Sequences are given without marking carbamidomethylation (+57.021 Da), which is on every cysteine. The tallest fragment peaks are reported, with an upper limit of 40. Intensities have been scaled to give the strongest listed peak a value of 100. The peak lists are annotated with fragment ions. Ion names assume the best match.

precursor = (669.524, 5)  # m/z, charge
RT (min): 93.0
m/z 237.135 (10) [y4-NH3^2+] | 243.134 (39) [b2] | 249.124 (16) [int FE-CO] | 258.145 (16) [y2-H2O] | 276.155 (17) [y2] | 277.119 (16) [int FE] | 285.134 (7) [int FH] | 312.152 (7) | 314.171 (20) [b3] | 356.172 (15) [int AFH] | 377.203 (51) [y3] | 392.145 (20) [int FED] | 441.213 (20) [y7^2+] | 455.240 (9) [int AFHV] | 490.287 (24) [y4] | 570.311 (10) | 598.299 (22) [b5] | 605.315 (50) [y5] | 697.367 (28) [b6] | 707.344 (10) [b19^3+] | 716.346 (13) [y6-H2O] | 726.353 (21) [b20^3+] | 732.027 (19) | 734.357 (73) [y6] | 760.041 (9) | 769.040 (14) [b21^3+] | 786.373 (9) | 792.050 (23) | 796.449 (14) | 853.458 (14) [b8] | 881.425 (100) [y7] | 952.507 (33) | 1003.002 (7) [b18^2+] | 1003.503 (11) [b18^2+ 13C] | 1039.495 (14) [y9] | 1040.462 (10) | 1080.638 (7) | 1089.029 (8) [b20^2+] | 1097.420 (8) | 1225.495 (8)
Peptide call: LEAFHVVGVKPGFNNHEEN[Deamidated]GQSAFEDITEK
Posterior probability: 0.75
Competing matches: LEAFHVVGVKPGFN[Deamidated]NHEENGQSAFEDITEK - 0.05; LEAFHVVGVKPGFNN[Deamidated]HEENGQSAFEDITEK - 0.05
Protein: Alkyl hydroperoxide reductase C (ahpC, Q1LLZ7)
Location: 8-37

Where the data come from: The biological material was derived from Cupriavidus metallidurans CH34. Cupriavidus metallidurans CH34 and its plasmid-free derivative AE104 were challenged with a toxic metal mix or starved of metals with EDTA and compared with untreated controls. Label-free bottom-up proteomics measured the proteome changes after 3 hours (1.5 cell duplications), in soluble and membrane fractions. Sample details: medium: Tris-buffered mineral salt medium with sodium gluconate. Proteolytic enzyme: trypsin. Spectra from Orbitrap Exploris 480, fragmentation method HCD.